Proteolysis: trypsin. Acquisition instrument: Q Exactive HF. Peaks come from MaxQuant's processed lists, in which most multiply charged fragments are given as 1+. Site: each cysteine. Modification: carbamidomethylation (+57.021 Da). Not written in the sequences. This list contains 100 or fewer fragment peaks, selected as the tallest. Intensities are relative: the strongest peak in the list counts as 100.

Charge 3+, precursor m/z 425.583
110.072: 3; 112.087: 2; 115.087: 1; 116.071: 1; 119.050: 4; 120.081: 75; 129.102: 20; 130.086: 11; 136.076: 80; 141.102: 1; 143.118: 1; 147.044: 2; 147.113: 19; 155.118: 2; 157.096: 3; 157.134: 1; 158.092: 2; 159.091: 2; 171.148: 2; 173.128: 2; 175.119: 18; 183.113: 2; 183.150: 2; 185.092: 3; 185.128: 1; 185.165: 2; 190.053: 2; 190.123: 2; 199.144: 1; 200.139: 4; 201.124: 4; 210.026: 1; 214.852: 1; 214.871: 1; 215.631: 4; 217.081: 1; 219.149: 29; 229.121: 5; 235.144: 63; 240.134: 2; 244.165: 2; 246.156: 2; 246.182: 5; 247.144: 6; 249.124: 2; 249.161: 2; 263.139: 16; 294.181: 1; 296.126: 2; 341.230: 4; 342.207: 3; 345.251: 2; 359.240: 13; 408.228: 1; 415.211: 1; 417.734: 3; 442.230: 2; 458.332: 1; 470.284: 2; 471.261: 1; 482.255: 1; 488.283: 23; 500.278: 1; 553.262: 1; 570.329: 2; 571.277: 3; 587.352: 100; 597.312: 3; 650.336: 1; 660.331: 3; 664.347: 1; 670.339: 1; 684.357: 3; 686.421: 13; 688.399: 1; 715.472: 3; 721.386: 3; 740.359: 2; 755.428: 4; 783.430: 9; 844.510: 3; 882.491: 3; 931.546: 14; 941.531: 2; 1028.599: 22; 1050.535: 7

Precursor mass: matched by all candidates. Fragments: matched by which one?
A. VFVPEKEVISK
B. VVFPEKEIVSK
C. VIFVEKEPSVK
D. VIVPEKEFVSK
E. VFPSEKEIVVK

Answer: E

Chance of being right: 99%
What each peak is: 120.081 [immonium F] | 219.149 [a2] | 1028.599 [y9] | 129.102 [y1-H2O] | 147.113 [y1] | 931.546 [y8] | 130.086 [y1-NH3] | 247.144 [b2] | 246.182 [y2] | 844.510 [y7] | 684.357 [int PSEKEI] | 715.472 [y6] | 173.128 [y3 2+] | 442.230 [int PSEK] | 345.251 [y3] | 458.332 [y4]